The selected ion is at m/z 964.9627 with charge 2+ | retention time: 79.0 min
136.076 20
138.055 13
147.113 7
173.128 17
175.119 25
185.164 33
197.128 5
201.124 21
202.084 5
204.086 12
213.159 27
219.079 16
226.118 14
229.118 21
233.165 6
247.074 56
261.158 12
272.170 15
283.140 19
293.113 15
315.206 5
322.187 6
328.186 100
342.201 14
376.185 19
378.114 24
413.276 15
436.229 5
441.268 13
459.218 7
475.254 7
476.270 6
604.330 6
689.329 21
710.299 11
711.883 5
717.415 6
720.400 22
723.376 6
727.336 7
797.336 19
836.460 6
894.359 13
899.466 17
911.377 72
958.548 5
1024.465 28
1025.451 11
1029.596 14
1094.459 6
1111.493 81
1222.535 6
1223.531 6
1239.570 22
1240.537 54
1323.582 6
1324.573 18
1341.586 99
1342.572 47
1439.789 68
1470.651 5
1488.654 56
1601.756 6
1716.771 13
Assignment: VLDLFTESINSNC[Carbamidomethyl]NFR
Probability correct: 0.99
Modified residues: carbamidomethylation on C13 | Mass error: +0.5 ppm | Cleavages seen: 13 of 15 | Order not shown by the fragments: V1-L2, N12-C13
Assigned peaks: 328.186 -> b_3 | 1341.586 -> y_11 | 1111.493 -> y_9 | 911.377 -> y_7 | 1488.654 -> y_12 | 1240.537 -> y_10 | 185.164 -> a_2 | 1024.465 -> y_8 | 213.159 -> b_2 | 175.119 -> y_1 | 229.118 -> int(LD) | 201.124 -> int(SI) | 376.185 -> int(DLF) | 797.336 -> y_6 | 173.128 -> int(SI-CO) | 413.276 -> a_4 | 342.201 -> int(LDL) | 1716.771 -> y_14 | 894.359 -> y_7-NH3 | 441.268 -> b_4 | 261.158 -> int(LF) | 710.299 -> y_5 | 233.165 -> int(LF-CO) | 1223.531 -> y_10-H2O M+1 | 1323.582 -> y_11-H2O | 322.187 -> y_2 | 1222.535 -> y_10-H2O | 1094.459 -> y_9-NH3 | 1470.651 -> y_12-H2O | 436.229 -> y_3 | 202.084 -> int(NS)

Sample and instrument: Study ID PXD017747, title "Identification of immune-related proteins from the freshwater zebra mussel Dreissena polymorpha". Sample organism: Dreissena polymorpha. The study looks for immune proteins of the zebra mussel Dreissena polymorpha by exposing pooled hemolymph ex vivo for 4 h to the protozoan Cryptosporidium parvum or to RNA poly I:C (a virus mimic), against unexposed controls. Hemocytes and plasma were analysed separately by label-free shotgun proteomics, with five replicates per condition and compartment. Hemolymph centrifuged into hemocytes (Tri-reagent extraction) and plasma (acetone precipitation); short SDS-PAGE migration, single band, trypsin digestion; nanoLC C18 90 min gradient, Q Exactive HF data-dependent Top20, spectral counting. Enzymatic digestion was performed using trypsin. Tandem mass spectra were obtained on Q Exactive HF.